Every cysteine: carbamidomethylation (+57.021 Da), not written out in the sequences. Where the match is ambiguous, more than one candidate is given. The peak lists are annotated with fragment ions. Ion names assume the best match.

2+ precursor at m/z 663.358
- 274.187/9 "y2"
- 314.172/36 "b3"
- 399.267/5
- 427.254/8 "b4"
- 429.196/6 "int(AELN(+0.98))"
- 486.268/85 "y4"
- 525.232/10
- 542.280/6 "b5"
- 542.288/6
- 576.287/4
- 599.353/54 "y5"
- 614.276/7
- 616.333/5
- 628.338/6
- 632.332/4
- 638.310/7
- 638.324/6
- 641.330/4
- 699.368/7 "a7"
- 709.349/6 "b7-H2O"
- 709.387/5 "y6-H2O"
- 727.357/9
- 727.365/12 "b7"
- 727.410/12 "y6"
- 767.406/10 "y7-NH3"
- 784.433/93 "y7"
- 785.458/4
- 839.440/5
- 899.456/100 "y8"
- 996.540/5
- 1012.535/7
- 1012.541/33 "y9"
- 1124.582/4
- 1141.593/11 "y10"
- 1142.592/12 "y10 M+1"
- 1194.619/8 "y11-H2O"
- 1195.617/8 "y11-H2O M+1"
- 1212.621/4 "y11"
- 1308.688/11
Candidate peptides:
- LAELN(+0.98)GQLPDVR, secure
Chemical formula: C57H96N16O20
Monoisotopic mass: 1324.6987 Da
Intensity explained: 83%
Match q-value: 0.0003
Measured neutral mass: 1324.701 Da
Order not shown by the fragments: P9-D10, V11-R12

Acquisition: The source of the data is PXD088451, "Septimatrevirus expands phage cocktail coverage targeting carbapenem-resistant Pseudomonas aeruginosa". The peptides result from digestion with trypsin. Analysis was carried out on timsTOF HT.